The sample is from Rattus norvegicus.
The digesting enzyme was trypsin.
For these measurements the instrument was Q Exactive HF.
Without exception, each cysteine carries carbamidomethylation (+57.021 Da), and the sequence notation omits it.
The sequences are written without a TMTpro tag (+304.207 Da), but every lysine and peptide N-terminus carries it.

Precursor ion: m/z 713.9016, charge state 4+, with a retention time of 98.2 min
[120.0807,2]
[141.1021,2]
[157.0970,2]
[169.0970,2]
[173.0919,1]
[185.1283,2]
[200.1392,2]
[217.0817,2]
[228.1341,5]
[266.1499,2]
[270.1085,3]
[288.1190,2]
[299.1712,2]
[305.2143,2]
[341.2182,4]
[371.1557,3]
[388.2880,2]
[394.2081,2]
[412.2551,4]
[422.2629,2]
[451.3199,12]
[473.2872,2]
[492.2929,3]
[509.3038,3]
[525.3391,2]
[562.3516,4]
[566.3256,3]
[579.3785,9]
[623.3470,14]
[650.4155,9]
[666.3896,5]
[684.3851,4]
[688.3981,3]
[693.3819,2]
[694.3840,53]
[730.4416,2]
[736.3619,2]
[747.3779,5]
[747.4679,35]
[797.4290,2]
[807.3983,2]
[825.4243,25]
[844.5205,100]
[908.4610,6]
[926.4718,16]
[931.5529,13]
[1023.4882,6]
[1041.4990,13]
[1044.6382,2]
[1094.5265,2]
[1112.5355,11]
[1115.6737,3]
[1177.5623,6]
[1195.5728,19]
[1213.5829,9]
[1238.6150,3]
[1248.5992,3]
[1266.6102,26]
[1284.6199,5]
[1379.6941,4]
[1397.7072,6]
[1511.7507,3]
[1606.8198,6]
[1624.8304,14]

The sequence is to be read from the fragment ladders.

For precursor m/z 713.9016 and charge 4+: neutral mass 2851.577 Da.

y ions: C-terminus first, starting mass water plus a proton (19.018):
y1 451.3199: +432.3021 = K(+304.21)
y2 579.3785: +128.0586 = Q
y3 650.4155: +71.0370 = A
y4 747.4679: +97.0524 = P
y5 844.5205: +97.0526 = P
y6 931.5529: +87.0324 = S
y7 1044.6382: +113.0853 = L/I
y8 1115.6737: +71.0355 = A
From the last y ion up to MH+: 1736.91 = residues left unassigned

Reading from the N-terminal end, the b series starts at a proton (1.007):
b2 509.3038: +508.2965 = a gap, perhaps F + G, after taking off the terminal +304.21
b3 566.3256: +57.0218 = G
b4 623.3470: +57.0214 = G
b5 694.3840: +71.0370 = A
b6 825.4243: +131.0403 = M
b7 926.4718: +101.0475 = T
b8 1041.4990: +115.0272 = D
b9 1112.5355: +71.0365 = A
b10 1213.5829: +101.0474 = T
b11 1284.6199: +71.0370 = A
b12 1397.7072: +113.0873 = L/I
b13 1511.7507: +114.0435 = N
b14 1624.8304: +113.0797 = L/I

From b 1624.8304, y 1115.6737 and the neutral mass: 113.09 = L/I

Partial sequence: <508.2965>GGAMTDATALNLLALSPPAQK. I and L are not distinguished.

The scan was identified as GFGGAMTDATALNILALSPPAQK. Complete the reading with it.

508.2965: [+304.2071]-GF, 508.297 by calculation
Whole peptide: calculated 2851.576 Da, measured 2851.577.

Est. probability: 99%
Fragment assignments:
- 451.3199: y1
- 579.3785: y2
- 650.4155: y3
- 747.4679: y4
- 844.5205: y5
- 931.5529: y6
- 1044.6382: y7
- 1115.6737: y8
- 509.3038: b2
- 566.3256: b3
- 623.3470: b4
- 694.3840: b5
- 825.4243: b6
- 926.4718: b7
- 1041.4990: b8
- 1112.5355: b9
- 1213.5829: b10
- 1284.6199: b11
- 1397.7072: b12
- 1511.7507: b13
- 1624.8304: b14
- 562.3516: y2-NH3
- 730.4416: y4-NH3
- 908.4610: b7-H2O
- 1023.4882: b8-H2O
- 1094.5265: b9-H2O
- 1195.5728: b10-H2O
- 1266.6102: b11-H2O
- 1379.6941: b12-H2O
- 1606.8198: b14-H2O
- 666.3896: a5
- 797.4290: a6
- 141.1021: int PA-CO
- 169.0970: int PA
- 173.0919: int AT
- 185.1283: int AL
- 200.1392: int LN-CO
- 217.0817: int TD
- 228.1341: int LN
- 266.1499: int PPA
- 270.1085: int TDA-H2O
- 288.1190: int TDA
- 299.1712: int ALN
- 341.2182: int LNI
- 394.2081: int PPAQ
- 412.2551: int ALNI
- 120.0807: imm. F
- 305.2143: tag ion